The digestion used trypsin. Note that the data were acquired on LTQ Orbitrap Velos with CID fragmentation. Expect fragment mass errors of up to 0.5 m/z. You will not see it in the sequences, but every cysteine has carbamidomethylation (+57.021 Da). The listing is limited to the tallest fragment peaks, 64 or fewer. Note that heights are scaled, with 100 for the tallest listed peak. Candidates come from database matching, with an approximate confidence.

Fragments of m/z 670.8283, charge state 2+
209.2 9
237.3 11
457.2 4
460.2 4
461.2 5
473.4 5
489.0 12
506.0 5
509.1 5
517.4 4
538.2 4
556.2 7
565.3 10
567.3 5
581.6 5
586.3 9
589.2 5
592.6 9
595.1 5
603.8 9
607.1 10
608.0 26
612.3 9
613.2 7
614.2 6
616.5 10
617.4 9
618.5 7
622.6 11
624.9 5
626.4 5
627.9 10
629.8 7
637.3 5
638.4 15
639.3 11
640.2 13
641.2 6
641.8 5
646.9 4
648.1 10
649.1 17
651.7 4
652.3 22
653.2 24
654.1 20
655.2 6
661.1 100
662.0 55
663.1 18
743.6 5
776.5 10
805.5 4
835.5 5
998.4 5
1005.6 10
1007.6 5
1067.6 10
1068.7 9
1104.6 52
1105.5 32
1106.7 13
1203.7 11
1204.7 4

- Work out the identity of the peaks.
    1104.6 y_11
  1105.5 y_11+i
  652.3 a_6
  1203.7 y_12
  237.3 b_2
  1005.6 y_10
  776.5 y_8
  565.3 b_5
  209.2 a_2
  517.4 y_5
  1204.7 y_12+i

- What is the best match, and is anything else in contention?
  HVVNDDGSLEGAK
Confidence: 99%